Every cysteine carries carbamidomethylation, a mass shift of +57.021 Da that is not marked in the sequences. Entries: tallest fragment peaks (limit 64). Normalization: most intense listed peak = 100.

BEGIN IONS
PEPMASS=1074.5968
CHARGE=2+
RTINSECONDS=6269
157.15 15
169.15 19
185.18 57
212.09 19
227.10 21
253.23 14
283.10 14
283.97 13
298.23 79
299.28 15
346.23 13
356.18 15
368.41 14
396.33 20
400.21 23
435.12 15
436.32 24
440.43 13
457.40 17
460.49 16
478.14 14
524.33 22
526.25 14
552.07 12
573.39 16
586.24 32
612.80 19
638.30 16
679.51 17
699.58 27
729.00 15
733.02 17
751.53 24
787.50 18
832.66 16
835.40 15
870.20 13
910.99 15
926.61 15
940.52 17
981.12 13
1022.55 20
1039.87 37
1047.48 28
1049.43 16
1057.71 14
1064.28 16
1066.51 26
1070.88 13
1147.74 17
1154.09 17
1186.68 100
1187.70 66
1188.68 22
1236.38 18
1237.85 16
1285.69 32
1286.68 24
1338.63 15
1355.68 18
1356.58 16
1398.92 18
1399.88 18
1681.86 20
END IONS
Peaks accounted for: {"y3 +QPR": 400.21, "y5 +AD": 586.24, "y11": 1186.68, "y12 +V": 1285.69, "b2 +LA": 185.18, "b3 +L": 298.23, "b7": 679.51, "a5": 440.43, "a2 or y1-H2O": 157.15, "y11 isotope": 1187.70, "y12 isotope": 1286.68}
Top hit: LALLGPNALVGEMGILADQPR
Confidence: strong, 90%
Monoisotopic mass: 2147.1773 Da
Matched intensity: 33%
Backbone bonds with an ion: 7 of 20
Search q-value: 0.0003
Protein match: Crp/Fnr family transcriptional regulator (BK022_05100, A0A1S1P8M8)
Location: 73-93
Taxon: Methylorubrum extorquens
Stretches of unproven order: L1-A2, L4-N7, A8-L9, G11-L16, A17-D18, Q19-R21

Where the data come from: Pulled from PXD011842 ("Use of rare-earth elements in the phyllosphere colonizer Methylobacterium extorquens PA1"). The sample originates from Methylorubrum extorquens PA1. Sample conditions: strain: PA1; material: bacterial cells. The protease used was trypsin. Setup: Orbitrap Fusion, HCD. Expect fragment mass errors of up to 0.5 m/z.